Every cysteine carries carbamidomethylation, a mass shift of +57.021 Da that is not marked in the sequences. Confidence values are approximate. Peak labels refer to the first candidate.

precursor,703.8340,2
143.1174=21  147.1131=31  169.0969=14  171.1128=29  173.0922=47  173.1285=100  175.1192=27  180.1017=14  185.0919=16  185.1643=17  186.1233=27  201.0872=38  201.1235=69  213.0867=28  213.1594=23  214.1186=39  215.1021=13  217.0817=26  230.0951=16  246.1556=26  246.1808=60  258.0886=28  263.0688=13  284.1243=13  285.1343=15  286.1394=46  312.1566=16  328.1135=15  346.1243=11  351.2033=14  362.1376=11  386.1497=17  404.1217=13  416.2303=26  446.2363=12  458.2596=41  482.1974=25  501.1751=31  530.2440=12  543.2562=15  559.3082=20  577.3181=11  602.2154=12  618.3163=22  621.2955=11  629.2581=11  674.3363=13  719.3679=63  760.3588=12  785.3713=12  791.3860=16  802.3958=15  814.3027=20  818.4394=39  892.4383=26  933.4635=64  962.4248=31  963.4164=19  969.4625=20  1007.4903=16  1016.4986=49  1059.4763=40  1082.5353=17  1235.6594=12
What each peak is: 147.1131 y1, 246.1808 y2, 458.2596 y4, 559.3082 y5, 674.3363 y6, 802.3958 y7, 962.4248 y8, 1059.4763 y9, 530.2440 y9++, 201.1235 b2, 785.3713 y7-NH3, 173.1285 a2, 312.1566 internal PDV, 386.1497 internal PCQ, 404.1217 internal CQD, 501.1751 internal PCQD
Candidate: SIFPCQDTPDVK - secure
Formula: C61H95N15O21S; Calculated monoisotopic mass: 1405.6548 Da; Precursor neutral mass: 1405.653 Da; Residues whose order the peaks leave open: S1-I2, P9-D10

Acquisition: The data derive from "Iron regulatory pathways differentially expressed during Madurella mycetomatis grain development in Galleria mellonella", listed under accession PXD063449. Sample source (organism): Madurella mycetomatis. The sample: strain: MM55; material: mycelia; treatment: iron limitation; time: 7 days; medium: iron-deplete yeast nitrogen base with glucose and glutamine, pH 6.5; extract: SDS lysate, FASP tryptic digest. Protein cleavage by trypsin. Fragmentation was carried out by HCD, with Q Exactive as the instrument.